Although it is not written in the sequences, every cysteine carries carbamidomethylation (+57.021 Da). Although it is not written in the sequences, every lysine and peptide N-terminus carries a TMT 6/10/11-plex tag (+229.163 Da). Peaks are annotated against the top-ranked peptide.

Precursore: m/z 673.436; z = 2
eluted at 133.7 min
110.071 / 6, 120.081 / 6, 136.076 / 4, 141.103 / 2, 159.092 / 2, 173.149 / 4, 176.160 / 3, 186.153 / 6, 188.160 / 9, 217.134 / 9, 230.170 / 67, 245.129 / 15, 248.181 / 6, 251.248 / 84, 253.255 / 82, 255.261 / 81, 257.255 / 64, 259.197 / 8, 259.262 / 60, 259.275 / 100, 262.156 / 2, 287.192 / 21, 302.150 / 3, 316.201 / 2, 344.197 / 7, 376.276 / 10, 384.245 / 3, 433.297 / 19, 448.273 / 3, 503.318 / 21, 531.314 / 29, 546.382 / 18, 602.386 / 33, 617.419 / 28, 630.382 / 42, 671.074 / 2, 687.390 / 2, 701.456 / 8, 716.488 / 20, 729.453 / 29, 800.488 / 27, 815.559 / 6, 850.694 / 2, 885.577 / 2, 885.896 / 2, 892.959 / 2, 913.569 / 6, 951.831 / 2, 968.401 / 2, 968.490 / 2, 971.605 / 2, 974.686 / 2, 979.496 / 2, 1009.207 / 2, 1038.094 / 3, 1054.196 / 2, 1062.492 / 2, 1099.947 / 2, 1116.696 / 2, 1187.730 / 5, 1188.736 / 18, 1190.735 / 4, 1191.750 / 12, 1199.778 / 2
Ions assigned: y_1 = 376.276, y_2 = 433.297, y_3 = 546.382, y_4 = 617.419, y_5 = 716.488, y_6 = 815.559, b_1 = 287.192, b_2 = 384.245, b_3 = 531.314, b_4 = 630.382, b_5 = 729.453, b_6 = 800.488, b_7 = 913.569, a_1 = 259.197, a_3 = 503.318, a_4 = 602.386, a_5 = 701.456, a_7 = 885.577, PFV internal = 344.197, immonium F = 120.081, whole tag = 230.170
Sequences that fit:
1) GPFVVALGK - secure, 99%
Calculated monoisotopic mass: 1344.8535 Da; Explained intensity: 40%

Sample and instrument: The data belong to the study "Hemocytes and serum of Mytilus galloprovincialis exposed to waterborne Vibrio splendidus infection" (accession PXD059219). The sample was obtained from Mytilus galloprovincialis. Recorded for this sample: run type: fraction series; material: hemocytes; tmt mix: 5 control and 5 Vibrio splendidus infected pools; fraction: high pH fraction 8. Enzymatic digestion was performed using trypsin. Instrument | LTQ Orbitrap Elite.